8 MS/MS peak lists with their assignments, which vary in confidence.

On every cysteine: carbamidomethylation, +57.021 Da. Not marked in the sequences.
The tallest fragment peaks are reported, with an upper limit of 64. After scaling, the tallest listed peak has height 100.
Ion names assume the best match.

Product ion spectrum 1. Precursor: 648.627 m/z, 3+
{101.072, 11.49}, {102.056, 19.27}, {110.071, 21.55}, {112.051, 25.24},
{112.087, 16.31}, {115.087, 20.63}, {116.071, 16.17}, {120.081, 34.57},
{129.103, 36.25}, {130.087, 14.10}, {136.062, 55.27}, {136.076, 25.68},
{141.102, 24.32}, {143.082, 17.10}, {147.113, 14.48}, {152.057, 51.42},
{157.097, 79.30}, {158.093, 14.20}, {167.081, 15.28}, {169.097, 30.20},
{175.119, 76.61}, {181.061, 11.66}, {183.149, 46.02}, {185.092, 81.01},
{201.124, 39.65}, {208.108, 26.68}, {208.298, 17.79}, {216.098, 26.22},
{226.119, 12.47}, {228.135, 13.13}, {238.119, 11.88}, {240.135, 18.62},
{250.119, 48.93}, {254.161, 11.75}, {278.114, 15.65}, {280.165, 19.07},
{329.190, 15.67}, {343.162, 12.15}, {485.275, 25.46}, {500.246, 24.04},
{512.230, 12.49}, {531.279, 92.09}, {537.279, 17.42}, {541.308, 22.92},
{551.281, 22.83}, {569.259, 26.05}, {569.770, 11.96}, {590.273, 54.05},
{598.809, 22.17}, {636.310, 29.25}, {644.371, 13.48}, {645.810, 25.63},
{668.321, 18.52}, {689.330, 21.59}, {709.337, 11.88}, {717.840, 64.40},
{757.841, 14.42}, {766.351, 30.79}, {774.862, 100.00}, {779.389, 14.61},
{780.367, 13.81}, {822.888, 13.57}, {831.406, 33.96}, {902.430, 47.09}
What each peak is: nothing assigned
Proposed sequence: no peptide assigned

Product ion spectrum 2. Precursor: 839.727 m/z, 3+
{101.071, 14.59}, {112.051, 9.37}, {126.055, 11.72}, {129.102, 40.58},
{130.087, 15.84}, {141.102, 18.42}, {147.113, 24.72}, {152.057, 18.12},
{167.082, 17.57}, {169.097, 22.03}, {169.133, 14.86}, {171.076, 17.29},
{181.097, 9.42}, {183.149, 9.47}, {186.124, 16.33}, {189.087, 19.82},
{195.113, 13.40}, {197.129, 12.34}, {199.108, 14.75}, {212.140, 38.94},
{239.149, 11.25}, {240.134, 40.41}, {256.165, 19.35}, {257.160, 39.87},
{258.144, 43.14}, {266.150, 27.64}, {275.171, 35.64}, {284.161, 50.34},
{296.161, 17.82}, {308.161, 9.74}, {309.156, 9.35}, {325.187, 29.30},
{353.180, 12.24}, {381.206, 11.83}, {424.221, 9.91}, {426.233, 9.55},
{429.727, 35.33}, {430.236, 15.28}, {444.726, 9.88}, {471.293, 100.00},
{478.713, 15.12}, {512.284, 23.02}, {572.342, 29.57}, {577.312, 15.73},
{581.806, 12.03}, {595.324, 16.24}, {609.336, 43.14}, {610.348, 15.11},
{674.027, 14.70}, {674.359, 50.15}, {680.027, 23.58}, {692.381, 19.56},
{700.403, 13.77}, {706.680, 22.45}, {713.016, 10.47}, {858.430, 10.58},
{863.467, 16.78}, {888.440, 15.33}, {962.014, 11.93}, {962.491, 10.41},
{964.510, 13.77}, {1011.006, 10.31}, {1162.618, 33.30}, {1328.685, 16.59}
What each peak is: {"471.293": "y(4)", "284.161": "b(3)-H3PO4", "258.144": "y(2)-NH3", "129.102": "y(1)-H2O", "257.160": "y(2)-H2O", "275.171": "y(2)", "1162.618": "y(10)", "572.342": "y(5)", "325.187": "int PVQ", "266.150": "int PPA", "147.113": "y(1)", "512.284": "int PASAGK", "171.076": "b(2)-H3PO4", "863.467": "y(7)", "1328.685": "y(12)-H3PO4", "130.087": "y(1)-NH3", "101.071": "imm Q", "700.403": "y(6)", "964.510": "y(8)", "353.180": "int PPAS", "581.806": "y(10)²⁺", "424.221": "int PPASA", "426.233": "int QTPV"}
Proposed sequence: TS(+79.97)LPPASAGKTPS(+79.97)PTTYQTPVQK (very low, 30%); else TS(+79.97)LPPASAGKT(+79.97)PSPTTYQTPVQK (very low, 15%); else TSLPPASAGKT(+79.97)PS(+79.97)PTTYQTPVQK (very low, 15%); else T(+79.97)SLPPASAGKTPS(+79.97)PTTYQTPVQK (very low, 15%)

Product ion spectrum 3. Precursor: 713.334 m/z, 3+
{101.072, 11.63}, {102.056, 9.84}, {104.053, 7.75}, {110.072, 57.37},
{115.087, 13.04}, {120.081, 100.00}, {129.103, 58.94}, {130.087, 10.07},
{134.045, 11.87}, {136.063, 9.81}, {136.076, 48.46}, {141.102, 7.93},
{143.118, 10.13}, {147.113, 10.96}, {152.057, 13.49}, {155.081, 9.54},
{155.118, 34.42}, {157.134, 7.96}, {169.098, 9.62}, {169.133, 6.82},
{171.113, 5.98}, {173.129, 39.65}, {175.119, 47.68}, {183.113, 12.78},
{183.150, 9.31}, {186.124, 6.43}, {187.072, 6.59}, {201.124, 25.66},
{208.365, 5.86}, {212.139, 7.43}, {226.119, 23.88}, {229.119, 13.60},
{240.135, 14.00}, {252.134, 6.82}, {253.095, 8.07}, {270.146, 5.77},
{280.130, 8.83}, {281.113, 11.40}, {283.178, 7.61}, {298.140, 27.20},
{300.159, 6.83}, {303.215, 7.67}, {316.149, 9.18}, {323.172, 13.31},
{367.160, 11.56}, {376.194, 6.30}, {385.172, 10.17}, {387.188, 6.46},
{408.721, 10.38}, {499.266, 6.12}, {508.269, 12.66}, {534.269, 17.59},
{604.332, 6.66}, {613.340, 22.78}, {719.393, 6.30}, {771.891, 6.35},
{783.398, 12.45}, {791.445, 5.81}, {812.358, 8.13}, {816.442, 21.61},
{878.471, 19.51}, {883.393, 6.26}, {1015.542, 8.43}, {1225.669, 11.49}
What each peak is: {"110.072": "imm H", "175.119": "y(1)", "173.129": "a(2)", "298.140": "b(3)-H2O", "201.124": "b(2)", "613.340": "y(11)²⁺", "878.471": "y(8)", "183.113": "b(2)-H2O", "508.269": "y(9)²⁺", "1225.669": "y(11)", "385.172": "b(4)-H3PO4", "316.149": "b(3)", "104.053": "imm M", "303.215": "y(2)", "300.159": "int IDA", "604.332": "y(11)-H2O²⁺", "771.891": "y(14)²⁺", "499.266": "y(9)-H2O²⁺", "791.445": "y(7)"}
Proposed sequence: SIDS(+79.97)IDAMPLHSSNTSVKR (medium, 80%); else S(+79.97)IDSIDAMPLHSSNTSVKR (very low, 20%)

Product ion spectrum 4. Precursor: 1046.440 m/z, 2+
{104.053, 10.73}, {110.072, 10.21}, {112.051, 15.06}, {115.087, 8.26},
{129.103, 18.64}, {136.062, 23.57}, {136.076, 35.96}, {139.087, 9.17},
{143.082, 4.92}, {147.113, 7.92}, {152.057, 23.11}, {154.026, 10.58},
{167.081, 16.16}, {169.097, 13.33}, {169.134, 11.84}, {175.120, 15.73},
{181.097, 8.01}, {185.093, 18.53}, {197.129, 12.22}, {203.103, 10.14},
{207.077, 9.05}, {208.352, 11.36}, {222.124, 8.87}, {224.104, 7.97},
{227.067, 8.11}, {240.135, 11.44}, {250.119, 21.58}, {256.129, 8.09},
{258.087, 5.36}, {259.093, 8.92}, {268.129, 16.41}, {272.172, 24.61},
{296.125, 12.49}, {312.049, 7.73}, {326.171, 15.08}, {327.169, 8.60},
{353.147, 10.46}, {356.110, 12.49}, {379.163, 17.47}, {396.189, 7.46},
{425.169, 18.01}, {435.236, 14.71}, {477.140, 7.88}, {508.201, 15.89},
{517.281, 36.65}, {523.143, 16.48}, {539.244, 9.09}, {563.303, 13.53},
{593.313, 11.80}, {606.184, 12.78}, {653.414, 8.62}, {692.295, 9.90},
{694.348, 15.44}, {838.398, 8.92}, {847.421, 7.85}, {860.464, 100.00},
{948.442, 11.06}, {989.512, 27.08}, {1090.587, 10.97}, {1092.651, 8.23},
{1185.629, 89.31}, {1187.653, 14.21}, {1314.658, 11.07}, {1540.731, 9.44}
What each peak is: nothing assigned
Proposed sequence: unknown

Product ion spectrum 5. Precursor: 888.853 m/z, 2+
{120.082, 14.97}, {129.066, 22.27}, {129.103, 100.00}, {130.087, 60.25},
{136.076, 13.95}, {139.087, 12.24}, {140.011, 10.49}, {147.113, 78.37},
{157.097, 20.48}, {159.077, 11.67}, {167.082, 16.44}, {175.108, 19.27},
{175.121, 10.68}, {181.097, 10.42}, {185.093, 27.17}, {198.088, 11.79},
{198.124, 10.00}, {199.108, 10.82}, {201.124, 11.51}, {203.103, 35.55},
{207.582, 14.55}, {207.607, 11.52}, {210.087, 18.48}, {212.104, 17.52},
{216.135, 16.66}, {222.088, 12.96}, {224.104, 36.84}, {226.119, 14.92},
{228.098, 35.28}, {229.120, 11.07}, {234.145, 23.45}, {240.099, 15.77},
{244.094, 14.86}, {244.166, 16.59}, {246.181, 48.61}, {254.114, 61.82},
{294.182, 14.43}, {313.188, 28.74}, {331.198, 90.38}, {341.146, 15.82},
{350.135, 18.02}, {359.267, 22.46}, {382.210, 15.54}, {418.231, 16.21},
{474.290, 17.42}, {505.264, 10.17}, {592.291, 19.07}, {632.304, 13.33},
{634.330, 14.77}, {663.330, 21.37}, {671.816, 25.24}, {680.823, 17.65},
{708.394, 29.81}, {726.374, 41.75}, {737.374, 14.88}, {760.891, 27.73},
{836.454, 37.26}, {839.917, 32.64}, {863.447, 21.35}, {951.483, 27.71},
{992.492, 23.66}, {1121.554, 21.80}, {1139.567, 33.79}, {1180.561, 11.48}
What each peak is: {"129.103": "y(1)-H2O", "147.113": "y(1)", "130.087": "y(1)-NH3", "246.181": "y(2)", "836.454": "y(8)", "203.103": "b(2)", "1139.567": "y(11)", "708.394": "y(6)", "951.483": "y(9)", "185.093": "b(2)-H2O", "359.267": "y(3)", "1121.554": "y(11)-H2O", "175.108": "a(2)", "350.135": "int SFD", "474.290": "y(4)", "120.082": "imm F", "244.094": "int DGA"}
Proposed sequence: TTS(+79.97)S(+79.97)TSTDGASFDIVK (very low, 20%); else TTS(+79.97)ST(+79.97)STDGASFDIVK (very low, 15%); else TTSS(+79.97)T(+79.97)STDGASFDIVK (very low, 15%); else TTSS(+79.97)TS(+79.97)TDGASFDIVK (very low, 15%)

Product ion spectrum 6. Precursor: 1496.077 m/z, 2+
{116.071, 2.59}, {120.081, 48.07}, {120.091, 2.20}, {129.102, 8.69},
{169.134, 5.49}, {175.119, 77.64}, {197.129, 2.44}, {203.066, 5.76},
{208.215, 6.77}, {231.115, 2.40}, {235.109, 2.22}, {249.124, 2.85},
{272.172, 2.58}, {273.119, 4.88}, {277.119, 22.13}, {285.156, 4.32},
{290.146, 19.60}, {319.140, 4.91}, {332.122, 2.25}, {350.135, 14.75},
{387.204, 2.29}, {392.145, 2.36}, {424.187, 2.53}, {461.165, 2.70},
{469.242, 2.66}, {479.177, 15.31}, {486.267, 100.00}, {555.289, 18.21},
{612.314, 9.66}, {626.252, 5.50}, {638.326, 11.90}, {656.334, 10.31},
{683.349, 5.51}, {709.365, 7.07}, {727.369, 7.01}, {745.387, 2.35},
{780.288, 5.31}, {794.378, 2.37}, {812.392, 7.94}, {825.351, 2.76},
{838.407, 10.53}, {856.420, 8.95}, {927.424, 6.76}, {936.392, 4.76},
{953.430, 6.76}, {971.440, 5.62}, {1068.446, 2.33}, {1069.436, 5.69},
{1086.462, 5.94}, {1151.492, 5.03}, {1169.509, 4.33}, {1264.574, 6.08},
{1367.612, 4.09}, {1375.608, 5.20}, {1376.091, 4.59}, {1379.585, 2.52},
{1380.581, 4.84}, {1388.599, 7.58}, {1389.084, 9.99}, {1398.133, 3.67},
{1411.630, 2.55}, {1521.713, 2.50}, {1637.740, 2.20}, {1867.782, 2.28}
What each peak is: nothing assigned
Proposed sequence: unidentified

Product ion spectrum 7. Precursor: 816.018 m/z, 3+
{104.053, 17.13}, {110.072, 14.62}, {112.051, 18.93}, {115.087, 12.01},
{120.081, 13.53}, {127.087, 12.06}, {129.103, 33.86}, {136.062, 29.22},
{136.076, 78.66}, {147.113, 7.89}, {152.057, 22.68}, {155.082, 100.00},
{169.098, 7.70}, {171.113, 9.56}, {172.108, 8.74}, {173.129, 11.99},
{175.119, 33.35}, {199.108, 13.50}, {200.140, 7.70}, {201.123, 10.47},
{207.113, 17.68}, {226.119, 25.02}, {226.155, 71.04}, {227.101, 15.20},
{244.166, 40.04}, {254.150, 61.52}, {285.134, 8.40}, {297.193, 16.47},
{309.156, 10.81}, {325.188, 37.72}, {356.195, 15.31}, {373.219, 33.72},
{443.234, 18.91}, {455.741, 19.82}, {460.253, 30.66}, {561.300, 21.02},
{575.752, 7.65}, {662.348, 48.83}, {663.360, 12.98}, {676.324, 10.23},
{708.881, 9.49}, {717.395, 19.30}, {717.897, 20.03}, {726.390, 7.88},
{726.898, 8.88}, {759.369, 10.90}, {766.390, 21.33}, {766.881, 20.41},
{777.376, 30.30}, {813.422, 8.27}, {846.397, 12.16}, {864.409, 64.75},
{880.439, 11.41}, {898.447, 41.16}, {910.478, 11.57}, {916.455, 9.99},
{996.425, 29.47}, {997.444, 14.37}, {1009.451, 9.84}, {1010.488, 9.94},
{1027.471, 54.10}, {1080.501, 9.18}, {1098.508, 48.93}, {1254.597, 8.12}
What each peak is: nothing assigned
Proposed sequence: no peptide assigned

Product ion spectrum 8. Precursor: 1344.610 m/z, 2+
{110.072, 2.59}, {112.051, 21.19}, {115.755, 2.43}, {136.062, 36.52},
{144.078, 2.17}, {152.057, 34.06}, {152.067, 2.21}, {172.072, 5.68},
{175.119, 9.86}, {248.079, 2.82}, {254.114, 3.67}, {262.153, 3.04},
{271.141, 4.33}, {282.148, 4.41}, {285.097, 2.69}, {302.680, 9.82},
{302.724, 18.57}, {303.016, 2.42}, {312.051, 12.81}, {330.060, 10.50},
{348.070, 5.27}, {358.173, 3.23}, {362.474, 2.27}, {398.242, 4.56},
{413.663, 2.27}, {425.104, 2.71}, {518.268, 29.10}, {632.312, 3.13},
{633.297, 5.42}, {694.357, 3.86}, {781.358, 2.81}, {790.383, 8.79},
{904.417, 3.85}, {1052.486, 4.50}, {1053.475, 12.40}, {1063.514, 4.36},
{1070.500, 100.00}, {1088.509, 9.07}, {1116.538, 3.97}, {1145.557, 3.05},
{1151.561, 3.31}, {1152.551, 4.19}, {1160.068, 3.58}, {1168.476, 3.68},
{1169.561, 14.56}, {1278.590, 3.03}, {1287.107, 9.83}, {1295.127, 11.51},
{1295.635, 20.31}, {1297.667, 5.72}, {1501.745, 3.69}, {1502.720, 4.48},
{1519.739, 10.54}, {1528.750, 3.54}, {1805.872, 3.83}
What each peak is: {"1070.500": "y(11)-H3PO4", "518.268": "y(5)", "1295.635": "precursor-H3PO4²⁺ 13C", "1169.561": "y(12)-H3PO4", "1295.127": "precursor-H3PO4²⁺", "1519.739": "b(15)", "175.119": "y(1)", "790.383": "y(8)", "1297.667": "y(13)-H3PO4", "172.072": "b(2)", "1502.720": "b(15)-NH3", "271.141": "b(3)", "1116.538": "y(22)-H3PO4²⁺", "904.417": "y(9)", "1501.745": "b(15)-H2O", "1168.476": "y(11)", "254.114": "b(3)-NH3", "358.173": "b(4)", "632.312": "y(6)", "262.153": "y(2)", "144.078": "a(2)"}
Proposed sequence: NGVSPTTGANYTEKVPS(+79.97)NGTNGAQSR isolated at M+1 (high, 99%)
Calculated mass: 2686.1984 Da
Backbone bonds with an ion: 10 of 25

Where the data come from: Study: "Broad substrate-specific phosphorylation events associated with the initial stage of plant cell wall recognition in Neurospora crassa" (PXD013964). The sample analysed here came from Neurospora crassa. Instrument: Q Exactive.